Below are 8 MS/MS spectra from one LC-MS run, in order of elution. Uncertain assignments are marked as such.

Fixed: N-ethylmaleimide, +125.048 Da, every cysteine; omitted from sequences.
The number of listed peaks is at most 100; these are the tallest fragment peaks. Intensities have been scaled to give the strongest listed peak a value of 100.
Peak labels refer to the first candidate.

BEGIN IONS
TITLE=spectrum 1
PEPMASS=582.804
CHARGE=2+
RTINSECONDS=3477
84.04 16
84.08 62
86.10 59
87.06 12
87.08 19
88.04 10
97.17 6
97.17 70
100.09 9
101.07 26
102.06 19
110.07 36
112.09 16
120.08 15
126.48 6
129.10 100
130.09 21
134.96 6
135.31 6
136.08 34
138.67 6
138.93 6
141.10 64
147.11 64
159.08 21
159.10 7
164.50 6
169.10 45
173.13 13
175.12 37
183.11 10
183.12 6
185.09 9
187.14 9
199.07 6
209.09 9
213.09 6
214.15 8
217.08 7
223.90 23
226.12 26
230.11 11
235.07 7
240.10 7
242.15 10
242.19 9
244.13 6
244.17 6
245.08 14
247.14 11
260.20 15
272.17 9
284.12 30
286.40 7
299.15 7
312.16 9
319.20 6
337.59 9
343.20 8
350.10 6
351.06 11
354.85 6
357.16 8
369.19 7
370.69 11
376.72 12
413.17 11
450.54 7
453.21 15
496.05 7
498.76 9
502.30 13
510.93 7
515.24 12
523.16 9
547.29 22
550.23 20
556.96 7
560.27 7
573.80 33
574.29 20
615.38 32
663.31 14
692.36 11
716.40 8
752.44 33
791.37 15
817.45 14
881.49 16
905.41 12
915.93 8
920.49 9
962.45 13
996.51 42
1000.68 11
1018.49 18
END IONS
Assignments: 147.11 is y1 +K | 260.20 is y2 +L | 502.30 is y4 +QN | 615.38 is y5 +L | 752.44 is y6 +H | 376.72 is y6 2+ | 881.49 is y7 +E | 996.51 is y8 +D | 498.76 is y8 2+ | 169.10 is b2 +[Delta:H(2)C(2)]-AA | 284.12 is b3 +D | 413.17 is b4 +E | 550.23 is b5 +H | 663.31 is b6 +L | 791.37 is b7 +Q | 905.41 is b8 +N | 453.21 is b8 2+ | 1018.49 is b9 +L | 129.10 is y1-H2O | 130.09 is y1-NH3 | 242.19 is y2-H2O | 141.10 is a2 | 573.80 is precursor-H2O 2+ | 574.29 is precursor-NH3 2+ | 84.04 is imm(E-H2O) | 84.08 is imm(K-NH3) | 86.10 is imm(L/I) | 87.06 is imm(N) | 88.04 is imm(D) | 101.07 is imm(Q) | 102.06 is imm(E) | 110.07 is imm(H)
Proposed sequence: [Delta:H(2)C(2)]-AADEHLQNLK
Certainty: unlikely
Neutral mass: 1163.593 Da

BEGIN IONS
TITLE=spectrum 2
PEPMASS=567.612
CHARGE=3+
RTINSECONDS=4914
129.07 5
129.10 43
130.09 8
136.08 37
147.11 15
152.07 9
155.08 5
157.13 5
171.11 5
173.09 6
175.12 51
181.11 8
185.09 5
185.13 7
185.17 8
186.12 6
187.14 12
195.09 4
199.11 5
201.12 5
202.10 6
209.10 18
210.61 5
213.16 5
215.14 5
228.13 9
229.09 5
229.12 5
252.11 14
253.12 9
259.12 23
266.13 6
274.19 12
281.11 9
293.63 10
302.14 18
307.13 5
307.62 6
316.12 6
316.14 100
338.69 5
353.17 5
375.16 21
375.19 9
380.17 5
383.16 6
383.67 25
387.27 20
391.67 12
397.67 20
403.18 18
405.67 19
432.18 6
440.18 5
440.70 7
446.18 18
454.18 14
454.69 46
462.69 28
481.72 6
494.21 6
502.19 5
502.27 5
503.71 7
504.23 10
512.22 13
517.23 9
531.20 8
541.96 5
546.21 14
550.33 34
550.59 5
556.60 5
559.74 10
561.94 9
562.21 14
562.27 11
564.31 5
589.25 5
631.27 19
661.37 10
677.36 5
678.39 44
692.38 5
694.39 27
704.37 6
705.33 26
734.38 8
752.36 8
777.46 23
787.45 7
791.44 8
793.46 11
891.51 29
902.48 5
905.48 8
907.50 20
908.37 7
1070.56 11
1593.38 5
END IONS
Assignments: nothing assigned
Proposed sequence: no reliable match
Neutral mass: 1699.814 Da

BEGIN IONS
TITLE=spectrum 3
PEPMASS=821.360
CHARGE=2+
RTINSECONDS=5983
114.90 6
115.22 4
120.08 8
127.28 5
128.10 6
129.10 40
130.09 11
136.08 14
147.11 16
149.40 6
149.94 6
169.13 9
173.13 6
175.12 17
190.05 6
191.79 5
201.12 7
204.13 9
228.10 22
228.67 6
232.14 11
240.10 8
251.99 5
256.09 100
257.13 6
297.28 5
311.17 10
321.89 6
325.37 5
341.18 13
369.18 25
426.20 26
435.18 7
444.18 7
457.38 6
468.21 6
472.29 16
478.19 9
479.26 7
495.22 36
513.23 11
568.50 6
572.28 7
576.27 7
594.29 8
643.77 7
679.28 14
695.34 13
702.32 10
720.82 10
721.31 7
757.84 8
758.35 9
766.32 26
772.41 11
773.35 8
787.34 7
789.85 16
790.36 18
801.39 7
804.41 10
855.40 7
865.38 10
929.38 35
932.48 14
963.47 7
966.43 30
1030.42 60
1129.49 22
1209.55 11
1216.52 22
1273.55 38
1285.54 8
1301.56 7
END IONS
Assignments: 175.12 is y1 +R | 232.14 is y2 +G | 679.28 is y6 | 766.32 is y7 +S | 929.38 is y8 +Y | 1030.42 is y9 +T | 1129.49 is y10 +V | 1216.52 is y11 +S | 1273.55 is y12 +G | 256.09 is b2 +[Delta:H(2)C(2)]-DN | 369.18 is b3 +L | 426.20 is b4 +G | 513.23 is b5 +S | 444.18 is y4-NH3 | 702.32 is y7-CH4SO | 865.38 is y8-CH4SO | 966.43 is y9-CH4SO | 1209.55 is y12-CH4SO | 495.22 is b5-H2O | 594.29 is b6-H2O | 695.34 is b7-H2O | 228.10 is a2 | 341.18 is a3 | 173.13 is internal VT-CO | 201.12 is internal VT | 136.08 is imm(Y)
Proposed sequence: [Delta:H(2)C(2)]-DNLGSVTYSAM[Oxidation]NDGR
Certainty: probable
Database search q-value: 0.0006
Protein's organism: Drosophila melanogaster
Neutral mass: 1640.705 Da

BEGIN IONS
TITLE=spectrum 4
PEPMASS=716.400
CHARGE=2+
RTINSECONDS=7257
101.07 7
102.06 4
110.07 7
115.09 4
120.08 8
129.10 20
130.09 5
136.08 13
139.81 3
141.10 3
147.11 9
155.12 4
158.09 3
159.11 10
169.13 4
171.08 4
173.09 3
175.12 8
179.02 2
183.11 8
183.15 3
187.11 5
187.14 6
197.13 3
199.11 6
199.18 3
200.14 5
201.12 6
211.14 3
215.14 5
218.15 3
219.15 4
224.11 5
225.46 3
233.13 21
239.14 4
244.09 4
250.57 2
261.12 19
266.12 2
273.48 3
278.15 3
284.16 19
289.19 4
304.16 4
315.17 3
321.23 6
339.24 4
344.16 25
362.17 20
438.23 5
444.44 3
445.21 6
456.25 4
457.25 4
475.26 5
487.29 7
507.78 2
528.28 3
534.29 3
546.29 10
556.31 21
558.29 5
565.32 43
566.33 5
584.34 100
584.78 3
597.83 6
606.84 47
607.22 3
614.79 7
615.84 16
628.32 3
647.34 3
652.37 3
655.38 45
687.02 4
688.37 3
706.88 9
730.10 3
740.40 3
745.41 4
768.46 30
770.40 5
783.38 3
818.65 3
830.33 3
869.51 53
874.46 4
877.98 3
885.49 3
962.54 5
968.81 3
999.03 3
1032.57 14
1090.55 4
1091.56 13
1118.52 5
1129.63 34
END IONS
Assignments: 147.11 is y1 +K | 218.15 is y2 +A | 289.19 is y3 +A | 487.29 is y5 +PT | 584.34 is y6 +P | 655.38 is y7 +A | 768.46 is y8 +L | 869.51 is y9 +T | 1032.57 is y10 +Y | 1129.63 is y11 +P | 565.32 is y11 2+ | 615.84 is y12 2+ +T | 201.12 is b2 +LS | 129.10 is y1-H2O | 130.09 is y1-NH3 | 200.14 is y2-H2O | 566.33 is y6-H2O | 507.78 is y10-H2O 2+ | 556.31 is y11-H2O 2+ | 606.84 is y12-H2O 2+ | 183.11 is b2-H2O | 284.16 is b3-H2O | 173.09 is internal TA | 187.14 is internal TL-CO | 197.13 is internal TL-H2O | 199.11 is internal TP | 215.14 is internal TL | 233.13 is internal PY-CO | 261.12 is internal PY | 344.16 is internal TPY-H2O | 362.17 is internal TPY | 438.23 is internal PPTAA | 475.26 is internal PYTL | 546.29 is internal PYTLA | 136.08 is imm(Y)
Proposed sequence: LSTPYTLAPPTAAK via the M+1 peak
Certainty: confident
Molecular formula: C66H107N15O20
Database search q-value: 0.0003
Neutral mass: 1430.785 Da (M+1 peak)

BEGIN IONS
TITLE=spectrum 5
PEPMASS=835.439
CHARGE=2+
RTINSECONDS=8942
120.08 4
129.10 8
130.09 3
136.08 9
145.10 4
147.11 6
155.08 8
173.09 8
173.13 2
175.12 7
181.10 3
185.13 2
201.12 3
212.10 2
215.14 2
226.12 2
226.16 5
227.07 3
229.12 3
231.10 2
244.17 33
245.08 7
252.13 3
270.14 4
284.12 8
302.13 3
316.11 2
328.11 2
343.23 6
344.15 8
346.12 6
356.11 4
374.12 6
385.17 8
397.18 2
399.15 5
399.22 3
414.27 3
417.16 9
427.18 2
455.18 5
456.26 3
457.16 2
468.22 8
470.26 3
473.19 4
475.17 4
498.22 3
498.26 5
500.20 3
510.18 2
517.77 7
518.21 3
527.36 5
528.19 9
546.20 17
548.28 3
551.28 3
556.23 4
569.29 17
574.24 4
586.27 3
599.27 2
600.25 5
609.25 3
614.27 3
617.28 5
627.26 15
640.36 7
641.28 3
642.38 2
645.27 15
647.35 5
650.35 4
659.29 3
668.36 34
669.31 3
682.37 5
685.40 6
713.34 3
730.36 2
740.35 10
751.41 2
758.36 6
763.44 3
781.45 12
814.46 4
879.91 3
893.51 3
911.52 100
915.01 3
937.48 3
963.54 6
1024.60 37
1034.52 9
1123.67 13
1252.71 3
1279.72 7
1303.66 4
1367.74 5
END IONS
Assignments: 147.11 is y1 +K | 244.17 is y2 +P | 343.23 is y3 +V | 414.27 is y4 +A | 527.36 is y5 +L | 642.38 is y6 +D | 814.46 is y8 +TA | 911.52 is y9 +P | 456.26 is y9 2+ | 1024.60 is y10 +L | 1123.67 is y11 +V | 1252.71 is y12 +E | 1367.74 is y13 +D | 173.09 is b2 +AT | 302.13 is b3 +E | 417.16 is b4 +D | 546.20 is b5 +E | 645.27 is b6 +V | 758.36 is b7 +L | 129.10 is y1-H2O | 130.09 is y1-NH3 | 226.16 is y2-H2O | 399.22 is y8-NH3 2+ | 893.51 is y9-H2O | 155.08 is b2-H2O | 284.12 is b3-H2O | 399.15 is b4-H2O | 528.19 is b5-H2O | 627.26 is b6-H2O | 740.35 is b7-H2O | 145.10 is a2 | 518.21 is a5 | 617.28 is a6 | 730.36 is a7 | 185.13 is internal LA | 201.12 is internal EV-CO | 227.07 is internal ED-H2O | 229.12 is internal EV | 231.10 is internal TE | 245.08 is internal ED | 252.13 is internal PTA-H2O | 270.14 is internal PTA | 328.11 is internal TED-H2O | 344.15 is internal DEV | 346.12 is internal TED | 356.11 is internal EDE-H2O | 374.12 is internal EDE | 385.17 is internal PTAD | 473.19 is internal EDEV | 475.17 is internal TEDE | 498.26 is internal PTADL | 569.29 is internal PTADLA
Proposed sequence: ATEDEVLPTADLAVPK via the M+1 peak
Certainty: confident
Molecular formula: C73H121N17O27
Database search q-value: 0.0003
Neutral mass: 1668.863 Da (M+1 peak)

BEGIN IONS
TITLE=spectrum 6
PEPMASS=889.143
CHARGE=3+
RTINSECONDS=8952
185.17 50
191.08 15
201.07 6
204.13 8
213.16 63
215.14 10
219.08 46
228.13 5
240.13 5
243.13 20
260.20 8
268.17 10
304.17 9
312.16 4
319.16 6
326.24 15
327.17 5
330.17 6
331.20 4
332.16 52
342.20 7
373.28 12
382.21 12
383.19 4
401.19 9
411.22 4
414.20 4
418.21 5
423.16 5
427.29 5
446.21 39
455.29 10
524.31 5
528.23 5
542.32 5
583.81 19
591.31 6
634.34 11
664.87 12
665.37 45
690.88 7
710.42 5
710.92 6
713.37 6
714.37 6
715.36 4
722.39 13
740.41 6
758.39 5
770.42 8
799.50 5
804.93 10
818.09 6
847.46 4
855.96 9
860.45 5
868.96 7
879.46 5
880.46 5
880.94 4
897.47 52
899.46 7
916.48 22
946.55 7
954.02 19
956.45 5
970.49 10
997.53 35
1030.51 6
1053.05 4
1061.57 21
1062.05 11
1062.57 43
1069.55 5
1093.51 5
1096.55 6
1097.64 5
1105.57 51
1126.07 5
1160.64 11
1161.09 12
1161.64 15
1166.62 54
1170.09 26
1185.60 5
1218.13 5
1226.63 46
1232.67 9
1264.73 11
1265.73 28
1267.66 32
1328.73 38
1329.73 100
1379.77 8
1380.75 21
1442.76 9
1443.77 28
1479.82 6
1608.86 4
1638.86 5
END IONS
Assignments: 204.13 is y2 +GK | 319.16 is y3 +D | 770.42 is y7 | 899.46 is y8 +E | 970.49 is y9 +A | 1166.62 is y11 +PV | 583.81 is y11 2+ | 1267.66 is y12 +T | 634.34 is y12 2+ | 1380.75 is y13 +I | 690.88 is y13 2+ | 1479.82 is y14 +V | 740.41 is y14 2+ | 1608.86 is y15 +E | 804.93 is y15 2+ | 868.96 is y16 2+ +Q | 897.47 is y17 2+ +G | 954.02 is y18 2+ +L | 997.53 is y19 2+ +S | 1062.05 is y20 2+ +E | 1105.57 is y21 2+ +S | 1170.09 is y22 2+ +E | 1226.63 is y23 2+ +L | 818.09 is y23 3+ | 213.16 is b2 +LV | 326.24 is b3 +L | 455.29 is b4 +E | 542.32 is b5 +S | 758.39 is b7 +ES | 1185.60 is b11 | 665.37 is y6-H2O | 860.45 is y16-NH3 2+ | 1053.05 is y20-H2O 2+ | 1161.09 is y22-H2O 2+ | 1218.13 is y23-NH3 2+ | 524.31 is b5-H2O | 185.17 is a2 | 427.29 is a4 | 215.14 is internal IT | 243.13 is internal LE | 268.17 is internal PVA | 312.16 is internal LES-H2O | 330.17 is internal LES | 342.20 is internal VLE | 414.20 is internal GQEV
Proposed sequence: LVLESESLGQEVITPVAESHKVDGK via the M+1 peak
Certainty: confident
Molecular formula: C116H194N30O41
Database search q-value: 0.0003
Neutral mass: 2664.407 Da (M+1 peak)

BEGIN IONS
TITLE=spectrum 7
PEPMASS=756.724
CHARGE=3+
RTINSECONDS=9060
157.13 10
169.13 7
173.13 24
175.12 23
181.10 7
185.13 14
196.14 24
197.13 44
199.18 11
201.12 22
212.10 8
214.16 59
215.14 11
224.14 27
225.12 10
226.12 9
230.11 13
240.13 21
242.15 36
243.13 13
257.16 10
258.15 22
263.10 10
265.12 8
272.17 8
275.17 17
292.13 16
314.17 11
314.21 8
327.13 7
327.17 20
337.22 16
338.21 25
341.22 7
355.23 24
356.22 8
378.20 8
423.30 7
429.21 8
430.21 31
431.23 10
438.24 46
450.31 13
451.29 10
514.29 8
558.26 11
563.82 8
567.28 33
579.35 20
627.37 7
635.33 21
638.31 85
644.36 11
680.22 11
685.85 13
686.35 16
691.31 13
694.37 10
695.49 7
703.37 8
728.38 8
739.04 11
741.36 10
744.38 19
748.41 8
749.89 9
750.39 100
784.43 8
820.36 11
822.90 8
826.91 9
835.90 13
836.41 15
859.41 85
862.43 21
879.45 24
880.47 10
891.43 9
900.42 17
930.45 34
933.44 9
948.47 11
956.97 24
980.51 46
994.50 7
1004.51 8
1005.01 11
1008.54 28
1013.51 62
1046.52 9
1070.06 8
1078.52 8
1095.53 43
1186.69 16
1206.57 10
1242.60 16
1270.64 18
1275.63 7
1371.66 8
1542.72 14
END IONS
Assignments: 275.17 is y2 +QK | 438.24 is y3 +Y | 567.28 is y4 +E | 638.31 is y5 +A | 879.45 is y7 +QL | 980.51 is y8 +T | 1095.53 is y9 +D | 1242.60 is y10 +F | 1542.72 is y13 +GNE | 835.90 is y14 2+ +K | 900.42 is y15 2+ +E | 956.97 is y16 2+ +L | 1013.51 is y17 2+ +L | 1070.06 is y18 2+ +L | 242.15 is b2 +QL | 355.23 is b3 +L | 257.16 is y2-H2O | 258.15 is y2-NH3 | 862.43 is y7-NH3 | 431.23 is y7-H2O 2+ | 1078.52 is y9-NH3 | 826.91 is y14-H2O 2+ | 891.43 is y15-H2O 2+ | 1004.51 is y17-H2O 2+ | 224.14 is b2-H2O | 225.12 is b2-NH3 | 337.22 is b3-H2O | 338.21 is b3-NH3 | 450.31 is b4-H2O | 451.29 is b4-NH3 | 579.35 is b5-H2O | 1008.54 is b9-NH3 | 1270.64 is b11-NH3 | 635.33 is b11-H2O 2+ | 685.85 is b12-H2O 2+ | 686.35 is b12-NH3 2+ | 749.89 is b13-H2O 2+ | 214.16 is a2 | 750.39 is precursor-H2O 3+ | 157.13 is internal LA-CO | 185.13 is internal LA | 212.10 is internal TQ-H2O | 215.14 is internal LE-CO | 230.11 is internal TQ | 243.13 is internal LE | 263.10 is internal FD | 292.13 is internal YQ | 314.17 is internal LAE | 356.22 is internal LLE | 429.21 is internal EKGN | 836.41 is y14 2+ isotope | 1005.01 is y17-H2O 2+ isotope
Proposed sequence: QLLLEKGNEFDTQLAEYQK via the M+1 peak
Certainty: confident
Molecular formula: C101H159N25O34
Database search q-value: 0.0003
Protein's organism: Drosophila melanogaster
Neutral mass: 2267.150 Da (M+1 peak)

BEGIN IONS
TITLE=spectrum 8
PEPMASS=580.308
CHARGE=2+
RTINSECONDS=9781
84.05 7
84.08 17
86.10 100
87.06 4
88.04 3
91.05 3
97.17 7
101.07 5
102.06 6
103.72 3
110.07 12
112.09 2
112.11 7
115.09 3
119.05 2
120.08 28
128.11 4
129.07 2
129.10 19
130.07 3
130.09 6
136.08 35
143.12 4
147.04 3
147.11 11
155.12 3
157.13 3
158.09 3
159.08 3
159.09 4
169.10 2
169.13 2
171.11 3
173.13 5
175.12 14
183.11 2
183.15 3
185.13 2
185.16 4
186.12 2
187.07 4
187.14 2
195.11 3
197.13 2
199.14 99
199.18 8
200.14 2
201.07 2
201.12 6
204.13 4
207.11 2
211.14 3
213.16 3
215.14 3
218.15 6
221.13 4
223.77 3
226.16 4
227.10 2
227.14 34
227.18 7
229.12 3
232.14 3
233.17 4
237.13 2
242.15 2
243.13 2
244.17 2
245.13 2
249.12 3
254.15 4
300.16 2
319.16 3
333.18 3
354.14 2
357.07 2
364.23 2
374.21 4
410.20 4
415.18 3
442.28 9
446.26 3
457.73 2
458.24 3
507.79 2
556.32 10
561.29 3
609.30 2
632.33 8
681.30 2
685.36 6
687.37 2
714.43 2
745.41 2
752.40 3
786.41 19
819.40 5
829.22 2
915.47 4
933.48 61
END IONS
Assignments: 175.12 is y1 +R | 232.14 is y2 +G | 442.28 is y4 +PL | 556.32 is y5 +N | 685.36 is y6 +E | 786.41 is y7 +T | 933.48 is y8 +F | 227.14 is b2 +[Delta:H(2)C(2)]-SI | 374.21 is b3 +F | 158.09 is y1-NH3 | 915.47 is y8-H2O | 458.24 is y8-H2O 2+ | 199.14 is a2 | 143.12 is internal LG-CO | 171.11 is internal LG | 183.15 is internal PL-CO | 211.14 is internal PL | 221.13 is internal FT-CO | 249.12 is internal FT | 84.05 is imm(E-H2O) | 86.10 is imm(L/I) | 87.06 is imm(N) | 102.06 is imm(E) | 112.09 is imm(R-NH3) | 120.08 is imm(F)
Proposed sequence: [Delta:H(2)C(2)]-SIFTENPLGR
Certainty: likely
Neutral mass: 1158.601 Da

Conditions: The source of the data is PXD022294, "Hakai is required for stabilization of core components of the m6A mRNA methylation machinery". The sample is from Drosophila melanogaster. Sample details: strain: S2R+; material: cells; genotype: control knockdown (lacZ dsRNA). enzyme=trypsin. Fragmentation by HCD; spectra measured on Q Exactive Plus.